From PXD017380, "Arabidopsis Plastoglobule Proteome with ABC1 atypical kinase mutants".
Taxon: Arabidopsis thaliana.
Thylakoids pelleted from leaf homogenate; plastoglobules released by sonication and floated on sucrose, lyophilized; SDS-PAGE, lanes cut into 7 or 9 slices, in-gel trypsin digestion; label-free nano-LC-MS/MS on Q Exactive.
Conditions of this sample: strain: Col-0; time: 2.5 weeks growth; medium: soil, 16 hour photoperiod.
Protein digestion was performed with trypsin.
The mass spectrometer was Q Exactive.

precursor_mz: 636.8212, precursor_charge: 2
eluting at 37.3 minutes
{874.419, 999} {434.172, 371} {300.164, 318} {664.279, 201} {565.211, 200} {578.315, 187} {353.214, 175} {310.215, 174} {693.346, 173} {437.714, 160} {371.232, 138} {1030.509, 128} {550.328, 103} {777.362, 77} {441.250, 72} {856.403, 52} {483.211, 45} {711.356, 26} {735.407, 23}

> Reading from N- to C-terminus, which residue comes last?
It is tyrosine (Y).

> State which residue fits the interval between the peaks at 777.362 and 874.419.
Peak-to-peak difference 97.057; matches proline (P), residue mass 97.053.

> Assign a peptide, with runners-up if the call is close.
ELGVPIVMHDY
How sure: near certain, 99%

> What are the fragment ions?
- y7, 874.419
- y3, 434.172
- y5, 664.279
- y4, 565.211
- internal PIVMH, 578.315
- internal VPI, 310.215
- internal PIVMHD, 693.346
- y7(2+), 437.714
- y9, 1030.509
- y6, 777.362
- y7-H2O, 856.403

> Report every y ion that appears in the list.
y3, y4, y5, y6, y7 and y9.